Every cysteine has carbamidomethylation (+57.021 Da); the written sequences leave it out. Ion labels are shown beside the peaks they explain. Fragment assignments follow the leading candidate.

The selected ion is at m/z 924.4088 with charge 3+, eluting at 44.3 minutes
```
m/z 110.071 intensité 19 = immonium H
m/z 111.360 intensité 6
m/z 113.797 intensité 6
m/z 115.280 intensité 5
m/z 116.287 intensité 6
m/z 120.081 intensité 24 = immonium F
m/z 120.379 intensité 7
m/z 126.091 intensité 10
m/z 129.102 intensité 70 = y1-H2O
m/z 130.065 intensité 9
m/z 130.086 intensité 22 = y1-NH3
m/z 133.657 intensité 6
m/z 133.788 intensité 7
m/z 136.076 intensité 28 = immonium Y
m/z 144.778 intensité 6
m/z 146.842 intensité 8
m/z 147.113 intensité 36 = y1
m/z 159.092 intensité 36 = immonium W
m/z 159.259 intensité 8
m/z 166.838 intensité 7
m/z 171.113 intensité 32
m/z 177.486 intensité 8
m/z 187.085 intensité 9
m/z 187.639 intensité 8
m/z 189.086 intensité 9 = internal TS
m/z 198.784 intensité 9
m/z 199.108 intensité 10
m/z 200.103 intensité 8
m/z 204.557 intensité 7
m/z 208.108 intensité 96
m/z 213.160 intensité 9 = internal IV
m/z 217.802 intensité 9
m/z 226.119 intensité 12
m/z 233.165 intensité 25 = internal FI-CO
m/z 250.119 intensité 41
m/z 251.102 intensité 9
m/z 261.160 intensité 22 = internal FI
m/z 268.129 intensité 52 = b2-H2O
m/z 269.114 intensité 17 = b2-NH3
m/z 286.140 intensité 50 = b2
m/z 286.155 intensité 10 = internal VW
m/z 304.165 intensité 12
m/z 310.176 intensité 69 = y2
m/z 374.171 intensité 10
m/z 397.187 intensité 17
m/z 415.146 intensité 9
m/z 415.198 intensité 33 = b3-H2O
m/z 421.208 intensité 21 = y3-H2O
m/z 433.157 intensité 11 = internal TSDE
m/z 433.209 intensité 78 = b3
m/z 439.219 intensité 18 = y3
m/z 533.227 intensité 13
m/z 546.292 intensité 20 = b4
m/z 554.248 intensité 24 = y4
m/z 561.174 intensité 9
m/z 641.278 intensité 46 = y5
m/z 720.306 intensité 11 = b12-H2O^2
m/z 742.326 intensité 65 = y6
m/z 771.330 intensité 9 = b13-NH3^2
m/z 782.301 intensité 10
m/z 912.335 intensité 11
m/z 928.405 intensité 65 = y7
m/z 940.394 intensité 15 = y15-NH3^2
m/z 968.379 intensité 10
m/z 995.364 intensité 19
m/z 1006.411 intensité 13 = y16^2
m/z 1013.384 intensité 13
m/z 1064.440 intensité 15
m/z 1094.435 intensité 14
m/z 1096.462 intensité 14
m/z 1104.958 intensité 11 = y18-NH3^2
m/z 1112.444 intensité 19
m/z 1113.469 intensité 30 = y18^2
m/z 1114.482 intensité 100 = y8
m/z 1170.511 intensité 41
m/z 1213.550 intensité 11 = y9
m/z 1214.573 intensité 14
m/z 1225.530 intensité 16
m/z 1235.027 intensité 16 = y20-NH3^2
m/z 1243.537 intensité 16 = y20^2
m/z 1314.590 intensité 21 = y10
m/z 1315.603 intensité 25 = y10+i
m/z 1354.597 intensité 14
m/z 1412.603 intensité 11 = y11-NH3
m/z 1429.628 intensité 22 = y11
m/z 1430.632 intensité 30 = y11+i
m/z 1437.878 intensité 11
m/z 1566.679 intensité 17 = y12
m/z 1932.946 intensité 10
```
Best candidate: [+42.0106]-DKFIVDDENSHDTVWWTSDEYK (0.65); else DK[+42.0106]FIVDDENSHDTVWWTSDEYK (0.20)
The site of the modification is ambiguous.
Species: Prevotella intermedia | Neutral mass: 2770.205 Da

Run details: Organism: Prevotella intermedia ATCC 25611 = DSM 20706. Conditions of this sample: strain: ATCC 25611. Digestion enzyme: trypsin. Spectra from Orbitrap Fusion Lumos.